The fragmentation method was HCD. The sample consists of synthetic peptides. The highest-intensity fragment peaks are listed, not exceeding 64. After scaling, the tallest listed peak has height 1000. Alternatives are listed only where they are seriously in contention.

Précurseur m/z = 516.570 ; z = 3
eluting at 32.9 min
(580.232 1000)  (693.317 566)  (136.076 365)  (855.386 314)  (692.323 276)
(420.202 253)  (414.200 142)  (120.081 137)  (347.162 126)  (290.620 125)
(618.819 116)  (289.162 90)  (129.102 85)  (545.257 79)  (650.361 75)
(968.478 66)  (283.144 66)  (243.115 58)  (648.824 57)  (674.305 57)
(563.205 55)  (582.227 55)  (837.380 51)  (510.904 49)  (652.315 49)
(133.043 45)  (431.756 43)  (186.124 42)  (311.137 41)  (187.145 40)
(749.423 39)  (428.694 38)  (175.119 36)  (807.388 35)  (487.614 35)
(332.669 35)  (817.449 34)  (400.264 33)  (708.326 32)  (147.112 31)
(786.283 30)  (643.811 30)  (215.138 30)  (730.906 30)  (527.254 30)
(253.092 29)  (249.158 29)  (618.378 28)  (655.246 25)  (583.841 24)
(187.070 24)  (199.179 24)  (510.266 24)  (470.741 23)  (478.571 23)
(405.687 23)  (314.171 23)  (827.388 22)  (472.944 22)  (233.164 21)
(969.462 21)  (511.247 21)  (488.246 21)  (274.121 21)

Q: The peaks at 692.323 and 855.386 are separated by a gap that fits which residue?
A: The residue mass of tyrosine (Y) is 163.063, which matches the gap of 163.063.

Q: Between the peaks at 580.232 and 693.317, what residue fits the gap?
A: The gap equals 113.085 and corresponds to leucine or isoleucine (L/I), which has a residue mass of 113.084.

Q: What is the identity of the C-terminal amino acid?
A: Arginine (R).

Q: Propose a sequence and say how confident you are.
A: {"GKETEFYLC[+57.0215]MNR": "very high, 99%"}

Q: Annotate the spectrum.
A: 580.232 y4; 693.317 y5; 136.076 immonium Y; 855.386 b7; 692.323 b6; 420.202 y3; 120.081 immonium F; 347.162 y5++; 290.620 y4++; 289.162 y2; 545.257 b5; 968.478 b8; 283.144 internal FY-CO; 563.205 y4-NH3; 837.380 b7-H2O; 133.043 immonium C(cam); 186.124 b2; 311.137 internal FY; 428.694 y6++; 175.119 y1; 827.388 a7; 274.121 internal LC[+57.0215]
Apparently also in the isolation window: DHWSEMLSYPRK, 3+, precursor 516.91. Ions: 147.112 y1; 253.092 b2; 400.264 y3; 650.361 y5; 655.246 b5; 786.283 b6